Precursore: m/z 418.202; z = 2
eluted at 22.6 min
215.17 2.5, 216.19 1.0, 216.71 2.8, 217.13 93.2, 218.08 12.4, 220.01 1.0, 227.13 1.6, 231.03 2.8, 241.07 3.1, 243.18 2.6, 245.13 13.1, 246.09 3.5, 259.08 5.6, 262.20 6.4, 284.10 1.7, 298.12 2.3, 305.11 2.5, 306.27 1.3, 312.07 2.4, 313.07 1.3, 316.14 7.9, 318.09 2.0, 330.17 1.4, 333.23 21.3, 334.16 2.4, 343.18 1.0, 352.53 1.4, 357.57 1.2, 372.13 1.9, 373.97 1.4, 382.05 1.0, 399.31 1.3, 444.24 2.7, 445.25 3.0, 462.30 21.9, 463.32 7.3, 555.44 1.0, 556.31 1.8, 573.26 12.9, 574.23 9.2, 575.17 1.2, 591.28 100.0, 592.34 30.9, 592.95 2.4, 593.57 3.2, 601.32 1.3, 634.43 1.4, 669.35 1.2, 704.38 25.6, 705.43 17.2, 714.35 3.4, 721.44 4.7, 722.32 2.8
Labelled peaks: 217.13 = a2+, 245.13 = b2+, 262.20 = y2+, 316.14 = y3-NH3+, 333.23 = y3+, 444.24 = y4-H2O+, 445.25 = y4-NH3+, 462.30 = y4+, 463.32 = y4+ iso1, 573.26 = y5-H2O+, 591.28 = y5+, 592.34 = y5+ iso1, 704.38 = y6+
Call: MIEEASR
Estimated probability: 0.99
Not ruled out: none found
Mods: none
Chemical formula: C33H58N10O13S
Theoretical neutral mass: 834.3906 Da
Intensity explained: 75%
Backbone bonds with an ion: 5 of 6
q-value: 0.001
Measured neutral mass: 834.389 Da

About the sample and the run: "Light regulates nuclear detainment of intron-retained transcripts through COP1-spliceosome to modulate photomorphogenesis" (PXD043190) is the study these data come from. Source species: Arabidopsis thaliana. Recorded for this sample: genotype: DCS6 overexpression (YFP tag); treatment: immunoprecipitation bait DCS6 (YFP tag). Digestion enzyme: trypsin. Instrument: Orbitrap Fusion; fragmentation: HCD. Fragment m/z values are accurate only to about 0.5.